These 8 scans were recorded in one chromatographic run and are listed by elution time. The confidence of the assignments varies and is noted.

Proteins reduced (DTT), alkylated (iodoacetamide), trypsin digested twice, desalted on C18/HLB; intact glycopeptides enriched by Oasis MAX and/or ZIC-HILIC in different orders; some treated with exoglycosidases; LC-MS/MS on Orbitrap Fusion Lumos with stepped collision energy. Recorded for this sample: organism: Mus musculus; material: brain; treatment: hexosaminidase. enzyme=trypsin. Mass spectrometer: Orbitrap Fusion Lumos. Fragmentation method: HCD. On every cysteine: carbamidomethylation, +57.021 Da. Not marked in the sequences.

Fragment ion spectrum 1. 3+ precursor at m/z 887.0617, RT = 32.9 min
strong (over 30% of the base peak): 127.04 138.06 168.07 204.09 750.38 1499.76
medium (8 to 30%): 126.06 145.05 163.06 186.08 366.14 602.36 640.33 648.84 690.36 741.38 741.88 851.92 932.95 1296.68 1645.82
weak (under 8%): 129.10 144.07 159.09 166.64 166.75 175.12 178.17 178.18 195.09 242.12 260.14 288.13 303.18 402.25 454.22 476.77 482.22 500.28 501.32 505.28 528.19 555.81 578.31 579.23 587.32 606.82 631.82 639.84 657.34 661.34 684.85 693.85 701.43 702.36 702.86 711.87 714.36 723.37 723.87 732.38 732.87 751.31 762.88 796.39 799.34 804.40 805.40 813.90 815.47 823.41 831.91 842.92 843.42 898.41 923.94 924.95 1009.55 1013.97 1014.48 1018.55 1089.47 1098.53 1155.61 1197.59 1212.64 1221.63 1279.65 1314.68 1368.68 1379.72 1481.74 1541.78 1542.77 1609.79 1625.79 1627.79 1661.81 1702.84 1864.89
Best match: WTGHN[Glycan:HexNAc2Hex5Fuc1]VTVVQR [90%]
Precursor error: +3.4 ppm
Bond coverage: 10 of 10
Fragment ions:
138.06	HexNAc fragment oxonium
144.07	HexNAc fragment oxonium
159.09	immonium W
168.07	HexNAc-2H2O oxonium
175.12	y1
186.08	HexNAc-H2O oxonium
195.09	int GH
204.09	HexNAc oxonium
260.14	a2
288.13	b2
303.18	y2
366.14	HexHexNAc oxonium
402.25	y3
454.22	a4
476.77	y8^2
482.22	b4
501.32	y4
505.28	y9^2
528.19	Hex2HexNAc oxonium
555.81	y10^2
579.23	b5-NH3
602.36	y5
648.84	Y0^2
701.43	y6
750.38	Y1^2
815.47	y7
823.41	Y1+Fuc^2
851.92	Y2^2
924.95	Y2+Fuc^2
932.95	Y3^2
1009.55	y9
1013.97	Y4^2
1014.48	Y4^2 M+1
1296.68	Y0
1499.76	Y1
1645.82	Y1+Fuc
1702.84	Y2
1864.89	Y3

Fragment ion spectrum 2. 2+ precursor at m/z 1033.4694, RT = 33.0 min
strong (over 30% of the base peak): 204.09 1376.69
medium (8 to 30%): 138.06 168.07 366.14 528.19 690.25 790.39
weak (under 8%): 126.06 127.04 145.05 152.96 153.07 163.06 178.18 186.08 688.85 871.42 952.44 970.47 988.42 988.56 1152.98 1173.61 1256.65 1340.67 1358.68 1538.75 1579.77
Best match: not identified

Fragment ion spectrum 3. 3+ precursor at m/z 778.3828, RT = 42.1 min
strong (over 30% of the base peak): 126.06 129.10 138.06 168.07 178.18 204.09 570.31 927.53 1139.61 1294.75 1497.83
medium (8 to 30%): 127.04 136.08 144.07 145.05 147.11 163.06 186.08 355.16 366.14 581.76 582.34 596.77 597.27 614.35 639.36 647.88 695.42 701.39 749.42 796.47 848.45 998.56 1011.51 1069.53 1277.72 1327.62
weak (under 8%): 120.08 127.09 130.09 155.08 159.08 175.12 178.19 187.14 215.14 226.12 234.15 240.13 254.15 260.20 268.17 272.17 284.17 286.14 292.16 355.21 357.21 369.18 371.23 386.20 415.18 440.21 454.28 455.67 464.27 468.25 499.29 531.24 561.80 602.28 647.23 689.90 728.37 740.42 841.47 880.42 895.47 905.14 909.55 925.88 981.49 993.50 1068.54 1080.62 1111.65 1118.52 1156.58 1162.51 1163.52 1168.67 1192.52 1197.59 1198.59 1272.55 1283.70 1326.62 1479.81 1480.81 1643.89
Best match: LTGN[Glycan:HexNAc2Hex3Fuc1]LTIQVAHK [90%]
Precursor error: +4.7 ppm
Bond coverage: 9 of 11
Fragment ions:
129.10	y1-H2O
130.09	y1-NH3
138.06	HexNAc fragment oxonium
144.07	HexNAc fragment oxonium
147.11	y1
159.08	int TG
168.07	HexNAc-2H2O oxonium
186.08	HexNAc-H2O oxonium
187.14	a2
204.09	HexNAc oxonium
215.14	b2
254.15	b3-H2O
284.17	y2
355.21	y3
366.14	HexHexNAc oxonium
369.18	b4-NH3
386.20	b4
454.28	y4
499.29	b5
582.34	y5
647.88	Y0^2
695.42	y6
749.42	Y1^2
796.47	y7
841.47	b8
909.55	y8
1080.62	y10
1294.75	Y0
1497.83	Y1
1643.89	Y1+Fuc

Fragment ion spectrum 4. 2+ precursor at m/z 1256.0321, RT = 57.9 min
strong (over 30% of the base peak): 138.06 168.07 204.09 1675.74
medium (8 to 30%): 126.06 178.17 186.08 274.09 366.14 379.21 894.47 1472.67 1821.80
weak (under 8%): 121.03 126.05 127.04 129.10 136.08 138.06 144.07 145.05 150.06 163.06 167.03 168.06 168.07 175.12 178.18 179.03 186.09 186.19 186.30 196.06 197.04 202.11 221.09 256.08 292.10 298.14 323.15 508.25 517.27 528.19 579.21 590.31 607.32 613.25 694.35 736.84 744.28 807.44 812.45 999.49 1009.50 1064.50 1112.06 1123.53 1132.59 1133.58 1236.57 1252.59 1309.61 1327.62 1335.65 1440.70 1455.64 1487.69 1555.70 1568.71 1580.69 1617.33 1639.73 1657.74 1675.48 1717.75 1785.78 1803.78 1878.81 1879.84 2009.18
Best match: YGENDSLSVEGFR, glycosylated (about 1038 Da of glycan, composition uncertain) [90%]
Fragment ions:
136.08	immonium Y
138.06	HexNAc fragment oxonium
144.07	HexNAc fragment oxonium
168.07	HexNAc-2H2O oxonium
175.12	y1
186.08	HexNAc-H2O oxonium
204.09	HexNAc oxonium
221.09	b2
366.14	HexHexNAc oxonium
379.21	y3
508.25	y4
528.19	Hex2HexNAc oxonium
579.21	b5
607.32	y5
694.35	y6
736.84	Y0^2
807.44	y7
894.47	y8
1009.50	y9
1123.53	y10
1252.59	y11
1309.61	y12
1472.67	Y0
1675.74	Y1
1821.80	Y1+Fuc
1878.81	Y2

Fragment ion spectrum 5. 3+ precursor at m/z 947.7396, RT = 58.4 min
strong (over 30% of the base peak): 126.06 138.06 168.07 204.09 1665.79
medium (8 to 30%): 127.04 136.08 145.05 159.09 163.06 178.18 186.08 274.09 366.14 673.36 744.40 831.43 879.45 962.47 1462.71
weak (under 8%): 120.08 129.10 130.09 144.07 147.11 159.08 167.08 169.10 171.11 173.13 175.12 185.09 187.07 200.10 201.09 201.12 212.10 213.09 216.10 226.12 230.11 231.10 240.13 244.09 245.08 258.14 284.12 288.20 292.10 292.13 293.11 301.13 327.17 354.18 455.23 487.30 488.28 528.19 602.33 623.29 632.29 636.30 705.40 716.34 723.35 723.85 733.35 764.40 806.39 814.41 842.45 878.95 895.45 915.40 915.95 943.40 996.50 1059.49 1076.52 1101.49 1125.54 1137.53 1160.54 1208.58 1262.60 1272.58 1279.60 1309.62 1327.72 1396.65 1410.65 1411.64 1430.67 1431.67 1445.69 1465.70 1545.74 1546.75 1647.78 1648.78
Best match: SLWNMSAANNNIK carrying about 1378 Da of N-glycan of unsettled composition [90%]
Fragment ions:
129.10	y1-H2O
130.09	y1-NH3
138.06	HexNAc fragment oxonium
144.07	HexNAc fragment oxonium
147.11	y1
159.08	int SA
159.09	immonium W
168.07	HexNAc-2H2O oxonium
173.13	a2
186.08	HexNAc-H2O oxonium
201.12	b2
204.09	HexNAc oxonium
212.10	int SAA-H2O
230.11	int SAA
301.13	int WN
366.14	HexHexNAc oxonium
488.28	y4
528.19	Hex2HexNAc oxonium
602.33	y5
623.29	y11-NH3^2
632.29	b5
673.36	y6
744.40	y7
814.41	y8-NH3
831.43	y8
962.47	y9
1059.49	y10-NH3
1076.52	y10
1262.60	y11
1462.71	Y0
1665.79	Y1

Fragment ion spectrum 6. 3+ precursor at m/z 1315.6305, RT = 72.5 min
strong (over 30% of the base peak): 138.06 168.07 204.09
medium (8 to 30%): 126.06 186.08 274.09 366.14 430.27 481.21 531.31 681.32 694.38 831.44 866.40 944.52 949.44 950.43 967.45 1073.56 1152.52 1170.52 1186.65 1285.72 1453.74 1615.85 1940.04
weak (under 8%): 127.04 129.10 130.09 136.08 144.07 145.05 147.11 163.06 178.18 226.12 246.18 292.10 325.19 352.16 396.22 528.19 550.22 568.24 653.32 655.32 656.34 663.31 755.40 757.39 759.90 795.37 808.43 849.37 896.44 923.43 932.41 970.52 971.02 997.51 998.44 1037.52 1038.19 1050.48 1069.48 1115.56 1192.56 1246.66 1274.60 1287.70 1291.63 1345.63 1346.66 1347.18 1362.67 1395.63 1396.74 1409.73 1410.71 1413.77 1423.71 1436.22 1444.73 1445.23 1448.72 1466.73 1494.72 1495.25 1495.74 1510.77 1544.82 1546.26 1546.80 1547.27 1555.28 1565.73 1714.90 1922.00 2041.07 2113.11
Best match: VDHESLNATPQVAMQVLEIHYTPSVK with an N-glycan of about 1038 Da, composition not settled [90%]
Fragment ions:
129.10	y1-H2O
130.09	y1-NH3
136.08	immonium Y
138.06	HexNAc fragment oxonium
144.07	HexNAc fragment oxonium
147.11	y1
168.07	HexNAc-2H2O oxonium
186.08	HexNAc-H2O oxonium
204.09	HexNAc oxonium
226.12	int PQ
246.18	y2
325.19	int PQV
352.16	b3
366.14	HexHexNAc oxonium
396.22	int PQVA
430.27	y4
481.21	b4
528.19	Hex2HexNAc oxonium
531.31	y5
550.22	b5-H2O
568.24	b5
653.32	a6
655.32	int PQVAMQ
663.31	b6-H2O
681.32	b6
694.38	y6
795.37	b7
808.43	y14^2
831.44	y7
849.37	b8-NH3
866.40	b8
944.52	y8
949.44	b9-H2O
950.43	b9-NH3
967.45	b9
970.52	y17^2
971.02	y17^2 M+1
1073.56	y9
1186.65	y10
1192.56	b11
1274.60	b12-NH3
1285.72	y11
1291.63	b12
1345.63	b13-NH3
1362.67	b13
1396.74	y12-NH3
1413.77	y12
1453.74	Y0^2
1544.82	y13
1555.28	Y1^2
1615.85	y14
1940.04	y17
2041.07	y18

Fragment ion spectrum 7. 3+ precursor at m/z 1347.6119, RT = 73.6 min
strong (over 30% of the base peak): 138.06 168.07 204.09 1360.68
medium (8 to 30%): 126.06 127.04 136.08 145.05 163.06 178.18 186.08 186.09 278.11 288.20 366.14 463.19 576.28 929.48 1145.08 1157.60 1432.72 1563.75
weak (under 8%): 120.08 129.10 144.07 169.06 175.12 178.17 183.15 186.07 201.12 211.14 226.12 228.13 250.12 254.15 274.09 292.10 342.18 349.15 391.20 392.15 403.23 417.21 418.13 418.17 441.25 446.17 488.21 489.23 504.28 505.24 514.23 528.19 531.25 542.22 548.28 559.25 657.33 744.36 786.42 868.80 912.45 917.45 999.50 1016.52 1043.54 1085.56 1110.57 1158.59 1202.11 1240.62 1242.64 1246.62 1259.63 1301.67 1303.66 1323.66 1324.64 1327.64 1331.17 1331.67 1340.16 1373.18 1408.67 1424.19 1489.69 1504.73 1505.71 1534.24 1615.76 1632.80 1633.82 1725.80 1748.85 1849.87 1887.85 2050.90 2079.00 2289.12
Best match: ANYNLPIMVTDSGKPPMTNITDLR carrying about 1378 Da of N-glycan of unsettled composition, taking the precursor as the M+1 isotope peak [90%]
Fragment ions:
136.08	immonium Y
138.06	HexNAc fragment oxonium
144.07	HexNAc fragment oxonium
168.07	HexNAc-2H2O oxonium
169.06	b2-NH3
175.12	y1
183.15	int LP-CO
186.08	HexNAc-H2O oxonium
186.09	b2
201.12	int VT
204.09	HexNAc oxonium
211.14	int LP
228.13	int NL
250.12	int NY-CO
278.11	int NY
288.20	y2
342.18	int PIM
349.15	b3
366.14	HexHexNAc oxonium
391.20	int YNL
403.23	y3
441.25	int PIMV
446.17	b4-NH3
463.19	b4
504.28	y4
505.24	int NYNL
528.19	Hex2HexNAc oxonium
548.28	a5
559.25	b5-NH3
576.28	b5
657.33	int PIMVTD
744.36	b14-NH3^2
786.42	b7
917.45	b8
929.48	y17-H2O^2
999.50	b9-NH3
1016.52	b9
1043.54	y19^2
1157.60	y10
1331.17	Y0^2
1331.67	Y0^2 M+1
1432.72	Y1^2
1534.24	Y2^2

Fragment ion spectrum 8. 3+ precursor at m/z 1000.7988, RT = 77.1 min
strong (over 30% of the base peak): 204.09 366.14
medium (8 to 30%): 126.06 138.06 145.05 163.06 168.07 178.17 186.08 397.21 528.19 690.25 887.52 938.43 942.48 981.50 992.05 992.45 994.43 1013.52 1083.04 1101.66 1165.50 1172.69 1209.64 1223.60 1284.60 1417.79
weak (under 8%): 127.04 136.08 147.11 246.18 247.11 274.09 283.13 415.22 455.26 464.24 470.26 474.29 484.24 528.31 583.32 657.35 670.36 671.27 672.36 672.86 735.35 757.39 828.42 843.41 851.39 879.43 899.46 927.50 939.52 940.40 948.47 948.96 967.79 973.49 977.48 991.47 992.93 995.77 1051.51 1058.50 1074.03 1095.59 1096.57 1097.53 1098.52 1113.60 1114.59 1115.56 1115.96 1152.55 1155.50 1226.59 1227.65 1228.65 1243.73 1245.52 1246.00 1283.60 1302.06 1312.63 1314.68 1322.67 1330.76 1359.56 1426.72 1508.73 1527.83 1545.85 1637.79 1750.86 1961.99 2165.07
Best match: DVTVIEGEVATISCQVNK carrying about 1038 Da of N-glycan of unsettled composition [90%]
Fragment ions:
138.06	HexNAc fragment oxonium
147.11	y1
168.07	HexNAc-2H2O oxonium
186.08	HexNAc-H2O oxonium
204.09	HexNAc oxonium
366.14	HexHexNAc oxonium
397.21	b4-H2O
415.22	b4
528.19	Hex2HexNAc oxonium
528.31	b5
657.35	b6
735.35	y6
843.41	b8
942.48	b9
981.50	Y0^2
1013.52	b10
1083.04	Y1^2
1209.64	b12-H2O
1227.65	b12
1228.65	b12 M+1
1314.68	b13
1961.99	Y0
2165.07	Y1